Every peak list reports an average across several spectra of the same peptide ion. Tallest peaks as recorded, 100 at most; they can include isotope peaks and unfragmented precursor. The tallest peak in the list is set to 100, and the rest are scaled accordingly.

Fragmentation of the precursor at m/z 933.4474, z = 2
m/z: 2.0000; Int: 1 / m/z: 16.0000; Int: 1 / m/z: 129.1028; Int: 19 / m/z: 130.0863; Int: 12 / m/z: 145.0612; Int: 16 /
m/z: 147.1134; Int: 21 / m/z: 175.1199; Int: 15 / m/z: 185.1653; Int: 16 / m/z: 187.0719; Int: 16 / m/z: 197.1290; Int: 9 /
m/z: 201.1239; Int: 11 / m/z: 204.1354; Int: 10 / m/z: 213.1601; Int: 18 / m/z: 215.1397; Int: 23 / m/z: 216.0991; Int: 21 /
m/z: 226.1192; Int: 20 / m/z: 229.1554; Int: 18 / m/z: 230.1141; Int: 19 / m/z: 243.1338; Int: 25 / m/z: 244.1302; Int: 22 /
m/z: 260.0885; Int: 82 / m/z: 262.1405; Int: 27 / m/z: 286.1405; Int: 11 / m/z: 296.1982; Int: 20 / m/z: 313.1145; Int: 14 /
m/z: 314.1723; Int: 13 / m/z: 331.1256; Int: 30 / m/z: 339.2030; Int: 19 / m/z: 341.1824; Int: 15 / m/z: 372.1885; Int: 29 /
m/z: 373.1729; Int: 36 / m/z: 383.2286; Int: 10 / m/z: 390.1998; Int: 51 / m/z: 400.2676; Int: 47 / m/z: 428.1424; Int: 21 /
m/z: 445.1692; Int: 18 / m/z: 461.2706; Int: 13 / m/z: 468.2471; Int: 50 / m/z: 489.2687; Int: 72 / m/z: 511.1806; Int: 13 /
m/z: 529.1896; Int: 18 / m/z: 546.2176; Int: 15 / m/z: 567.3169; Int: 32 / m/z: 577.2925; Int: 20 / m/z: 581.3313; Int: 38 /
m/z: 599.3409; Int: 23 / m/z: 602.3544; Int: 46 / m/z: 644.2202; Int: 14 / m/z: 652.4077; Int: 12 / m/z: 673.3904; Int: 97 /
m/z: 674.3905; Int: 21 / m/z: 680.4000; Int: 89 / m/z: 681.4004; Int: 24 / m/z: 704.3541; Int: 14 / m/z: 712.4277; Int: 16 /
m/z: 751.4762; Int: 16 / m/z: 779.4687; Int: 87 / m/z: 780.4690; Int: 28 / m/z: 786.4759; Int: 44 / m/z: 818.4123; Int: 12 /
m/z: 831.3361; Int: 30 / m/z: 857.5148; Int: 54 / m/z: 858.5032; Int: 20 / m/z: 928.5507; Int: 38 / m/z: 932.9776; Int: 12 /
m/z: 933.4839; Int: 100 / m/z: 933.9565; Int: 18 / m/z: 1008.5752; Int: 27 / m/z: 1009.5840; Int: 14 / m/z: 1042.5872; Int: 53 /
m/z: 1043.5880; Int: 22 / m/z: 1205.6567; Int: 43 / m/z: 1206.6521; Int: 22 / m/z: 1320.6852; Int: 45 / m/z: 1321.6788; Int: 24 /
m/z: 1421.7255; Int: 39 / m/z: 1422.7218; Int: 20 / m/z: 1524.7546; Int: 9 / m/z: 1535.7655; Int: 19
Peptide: SGN[+0.9840]ANTDYNAAIALVQDK - 0.99
Share of listed intensity explained: 54%
Cleavages seen: 16 of 17
Protein match: Cell division coordinator CpoB (cpoB, P45955)
Protein positions: 139-156
Assigned peaks: 147.11 = y1; 262.14 = y2; 390.20 = y3; 489.27 = y4; 602.35 = y5; 673.39 = y6; 786.48 = y7; 857.51 = y8; 928.55 = y9; 1042.59 = y10; 1205.66 = y11; 1320.69 = y12; 1421.73 = y13; 1535.77 = y14; 145.06 = b2; 260.09 = b3; 331.13 = b4; 445.17 = b5; 546.22 = b6; 129.10 = y1-H2O; 130.09 = y1-NH3; 244.13 = y2-H2O; 372.19 = y3-H2O; 373.17 = y3-NH3; 313.11 = b4-H2O; 428.14 = b5-NH3; 529.19 = b6-NH3; 644.22 = b7-NH3; 185.17 = int. LV-CO; 187.07 = int. N[+0.9840]A; 213.16 = int. LV; 216.10 = int. NT; 674.39 = y6 iso1; 1043.59 = y10 iso1; 1206.65 = y11 iso1; 1321.68 = y12 iso1; 1422.72 = y13 iso1

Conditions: The material is from Escherichia coli. Peptide fragmentation: HCD.